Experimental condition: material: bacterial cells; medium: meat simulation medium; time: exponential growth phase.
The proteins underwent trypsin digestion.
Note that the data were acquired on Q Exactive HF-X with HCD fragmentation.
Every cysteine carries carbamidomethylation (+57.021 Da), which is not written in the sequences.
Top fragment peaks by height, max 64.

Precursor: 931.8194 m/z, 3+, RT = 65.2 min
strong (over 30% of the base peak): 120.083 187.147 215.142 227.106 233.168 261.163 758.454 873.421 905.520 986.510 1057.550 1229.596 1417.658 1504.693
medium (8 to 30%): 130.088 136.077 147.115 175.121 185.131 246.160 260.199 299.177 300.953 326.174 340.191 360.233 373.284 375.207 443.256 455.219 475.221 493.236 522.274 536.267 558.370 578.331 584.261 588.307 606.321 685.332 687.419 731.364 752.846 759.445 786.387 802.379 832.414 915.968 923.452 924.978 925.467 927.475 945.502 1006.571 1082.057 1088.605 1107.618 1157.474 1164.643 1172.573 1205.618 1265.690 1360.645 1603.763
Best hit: TLLDYPEIPEVEETGTTFAENALLK (0.99)
Formula: C126H197N27O44; Matched intensity: 39%; From protein: Multifunctional fusion protein (rph, A0AAW9JSX9); Residues: 281-305; Taxon: Carnobacterium maltaromaticum
Annotated peaks:
m/z 905.52: y8
m/z 215.14: b2
m/z 120.08: imm. F
m/z 187.15: y3++
m/z 758.45: y7
m/z 1164.64: y11
m/z 945.50: b8
m/z 1006.57: y9
m/z 443.26: b4
m/z 147.12: y1
m/z 606.32: b5
m/z 915.97: y17-H2O++
m/z 340.19: internal PEI
m/z 455.22: internal PEVE
m/z 687.42: y6
m/z 1265.69: y12
m/z 924.98: y17++
m/z 326.17: internal PEV
m/z 584.26: internal PEVEE
m/z 260.20: y2
m/z 136.08: imm. Y
m/z 1107.62: y10
m/z 558.37: y5
m/z 832.41: b7
m/z 588.31: b5-H2O
m/z 299.18: internal NAL
m/z 130.09: y1-NH3
m/z 373.28: y3
Another precursor seems to contribute: FLVSGMGDALSTYFEAR/2 at m/z 932.47, with y1 175.12, y2 246.16, b2 261.16, b3 360.23, y4 522.27, y6 786.39, y7 873.42, y8 986.51, y9 1057.55, y10 1172.57, y11 1229.60, y12 1360.65, y13 1417.66, y14 1504.69, y15 1603.76